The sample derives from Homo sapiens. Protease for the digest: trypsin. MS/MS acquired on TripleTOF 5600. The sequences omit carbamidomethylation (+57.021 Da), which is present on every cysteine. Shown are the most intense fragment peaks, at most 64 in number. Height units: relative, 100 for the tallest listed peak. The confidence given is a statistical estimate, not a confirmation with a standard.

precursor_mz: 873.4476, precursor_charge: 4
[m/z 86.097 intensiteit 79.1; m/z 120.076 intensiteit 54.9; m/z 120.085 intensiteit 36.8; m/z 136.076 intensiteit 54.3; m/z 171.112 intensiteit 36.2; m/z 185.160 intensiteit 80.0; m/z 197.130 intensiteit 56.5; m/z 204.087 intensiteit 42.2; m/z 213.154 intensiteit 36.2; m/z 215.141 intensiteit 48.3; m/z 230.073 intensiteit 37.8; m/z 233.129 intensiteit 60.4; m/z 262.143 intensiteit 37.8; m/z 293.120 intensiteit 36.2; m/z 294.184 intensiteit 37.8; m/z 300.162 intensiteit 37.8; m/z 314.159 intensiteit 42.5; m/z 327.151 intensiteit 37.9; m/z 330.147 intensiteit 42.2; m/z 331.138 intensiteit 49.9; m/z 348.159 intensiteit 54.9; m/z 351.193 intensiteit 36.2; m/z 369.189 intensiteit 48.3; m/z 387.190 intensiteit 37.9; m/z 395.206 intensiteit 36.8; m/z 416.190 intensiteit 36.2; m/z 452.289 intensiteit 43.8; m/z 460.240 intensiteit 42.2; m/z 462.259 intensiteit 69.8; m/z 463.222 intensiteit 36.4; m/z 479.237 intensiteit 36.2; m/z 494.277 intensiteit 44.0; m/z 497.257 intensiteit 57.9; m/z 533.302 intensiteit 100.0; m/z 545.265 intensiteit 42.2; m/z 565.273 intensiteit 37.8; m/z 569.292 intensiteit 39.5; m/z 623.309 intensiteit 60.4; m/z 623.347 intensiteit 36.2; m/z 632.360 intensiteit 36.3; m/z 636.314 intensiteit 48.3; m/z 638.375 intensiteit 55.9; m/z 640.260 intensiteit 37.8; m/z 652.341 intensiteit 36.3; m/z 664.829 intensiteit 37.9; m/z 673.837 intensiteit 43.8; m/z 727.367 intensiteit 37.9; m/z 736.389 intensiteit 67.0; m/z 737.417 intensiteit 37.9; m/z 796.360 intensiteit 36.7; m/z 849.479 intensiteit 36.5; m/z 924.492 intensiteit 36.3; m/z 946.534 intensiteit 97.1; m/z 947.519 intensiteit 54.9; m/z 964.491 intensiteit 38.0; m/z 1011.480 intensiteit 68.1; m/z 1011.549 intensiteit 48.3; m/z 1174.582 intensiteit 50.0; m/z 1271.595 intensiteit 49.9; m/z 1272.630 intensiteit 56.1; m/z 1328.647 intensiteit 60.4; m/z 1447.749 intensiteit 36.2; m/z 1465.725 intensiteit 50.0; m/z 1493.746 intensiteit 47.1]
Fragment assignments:
262.14: y2 +DK
462.26: y4 +LS
533.30: y5 +A
632.36: y6 +V
1011.48: y9 +SYE
1174.58: y10 +Y
1271.60: y11 +P
636.31: y11^2+
171.11: b2 +AV
497.26: y9-H2O^2+
452.29: b5-H2O
638.38: b6-H2O
294.18: internal PPV
330.15: internal PYS-H2O
348.16: internal PYS
387.19: internal ALSD
395.21: internal HSGL
463.22: internal YEVA
640.26: internal PYSYE
86.10: L/I immonium
136.08: Y immonium
Candidate sequences:
#1 AVVLSWAPPVGLSCGPHSGLSFPYSYEVALSDK (fairly confident, 90%)
PTMs: only the fixed ones; Calculated monoisotopic mass: 3489.7279 Da; Precursor mass error: +9.6 ppm; Matched intensity: 35%; Bond coverage: 8 of 32; Precursor neutral mass: 3489.761 Da